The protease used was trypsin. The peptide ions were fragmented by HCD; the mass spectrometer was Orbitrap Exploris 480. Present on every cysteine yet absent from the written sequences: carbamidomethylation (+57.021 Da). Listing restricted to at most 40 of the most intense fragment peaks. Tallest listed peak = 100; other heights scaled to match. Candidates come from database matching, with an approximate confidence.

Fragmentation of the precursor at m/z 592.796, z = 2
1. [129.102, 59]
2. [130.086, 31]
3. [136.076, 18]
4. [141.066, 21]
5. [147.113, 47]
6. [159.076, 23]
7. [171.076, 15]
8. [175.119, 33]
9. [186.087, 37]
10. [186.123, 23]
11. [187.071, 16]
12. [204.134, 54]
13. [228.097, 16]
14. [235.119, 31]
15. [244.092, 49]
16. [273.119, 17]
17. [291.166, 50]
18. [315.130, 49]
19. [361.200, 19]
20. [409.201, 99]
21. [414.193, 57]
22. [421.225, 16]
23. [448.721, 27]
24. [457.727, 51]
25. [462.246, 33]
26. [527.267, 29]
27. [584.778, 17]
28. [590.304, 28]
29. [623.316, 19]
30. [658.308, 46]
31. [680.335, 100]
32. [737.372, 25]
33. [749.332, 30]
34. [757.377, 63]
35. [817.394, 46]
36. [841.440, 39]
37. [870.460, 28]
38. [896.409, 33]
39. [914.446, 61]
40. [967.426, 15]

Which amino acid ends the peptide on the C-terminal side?
Arginine, i.e. R.

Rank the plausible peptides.
DAGAIVMGTHGR, secure

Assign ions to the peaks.
159.08 (a2); 175.12 (y1); 187.07 (b2); 244.09 (b3); 315.13 (b4); 462.25 (y9-H2O 2+); 527.27 (y5); 658.31 (y6); 757.38 (y7); 870.46 (y8)

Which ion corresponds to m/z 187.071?
At m/z 187.071 the ion is b2, which denotes the first 2 residues (DA), charge 1+.

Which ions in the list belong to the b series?
b2, b3 and b4.

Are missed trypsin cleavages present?
Zero.